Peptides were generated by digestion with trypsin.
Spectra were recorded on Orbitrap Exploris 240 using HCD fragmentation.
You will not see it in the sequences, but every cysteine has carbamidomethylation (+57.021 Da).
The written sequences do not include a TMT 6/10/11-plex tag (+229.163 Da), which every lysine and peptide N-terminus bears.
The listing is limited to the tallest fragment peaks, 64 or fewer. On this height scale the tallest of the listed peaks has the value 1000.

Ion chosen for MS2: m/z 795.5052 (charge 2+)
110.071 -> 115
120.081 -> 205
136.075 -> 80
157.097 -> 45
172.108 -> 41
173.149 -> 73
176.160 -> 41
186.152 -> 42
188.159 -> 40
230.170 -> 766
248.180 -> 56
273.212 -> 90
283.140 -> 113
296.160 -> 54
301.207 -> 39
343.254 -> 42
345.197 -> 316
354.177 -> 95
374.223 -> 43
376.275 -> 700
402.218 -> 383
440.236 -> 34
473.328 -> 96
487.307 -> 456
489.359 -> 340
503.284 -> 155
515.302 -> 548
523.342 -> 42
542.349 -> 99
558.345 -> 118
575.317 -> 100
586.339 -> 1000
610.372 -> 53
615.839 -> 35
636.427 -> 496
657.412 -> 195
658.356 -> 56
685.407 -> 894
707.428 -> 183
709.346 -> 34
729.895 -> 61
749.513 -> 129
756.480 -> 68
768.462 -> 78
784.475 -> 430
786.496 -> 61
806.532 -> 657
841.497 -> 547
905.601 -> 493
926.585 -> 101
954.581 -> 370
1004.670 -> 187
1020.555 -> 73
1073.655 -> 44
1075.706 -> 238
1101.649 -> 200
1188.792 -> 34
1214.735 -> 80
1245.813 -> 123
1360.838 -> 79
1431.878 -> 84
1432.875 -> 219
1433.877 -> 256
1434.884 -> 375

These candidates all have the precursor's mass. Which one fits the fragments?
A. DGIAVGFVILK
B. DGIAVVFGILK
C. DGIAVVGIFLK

Answer: C
b and y ion matches: 14 for A, 16 for B and 20 for C.

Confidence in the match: 99%
Peak annotations: 120.081 [immonium F], 157.097 [int. VG], 230.170 [tag ion], 345.197 [b1], 374.223 [a2], 376.275 [y1], 402.218 [b2], 487.307 [a3], 489.359 [y2], 515.302 [b3], 558.345 [a4], 586.339 [b4], 636.427 [y3], 657.412 [a5], 685.407 [b5], 749.513 [y4], 756.480 [a6], 784.475 [b6], 786.496 [precursor-H2O^2], 806.532 [y5], 841.497 [b7], 905.601 [y6], 926.585 [a8], 954.581 [b8], 1004.670 [y7], 1073.655 [a9], 1075.706 [y8], 1101.649 [b9], 1188.792 [y9], 1214.735 [b10], 1245.813 [y10]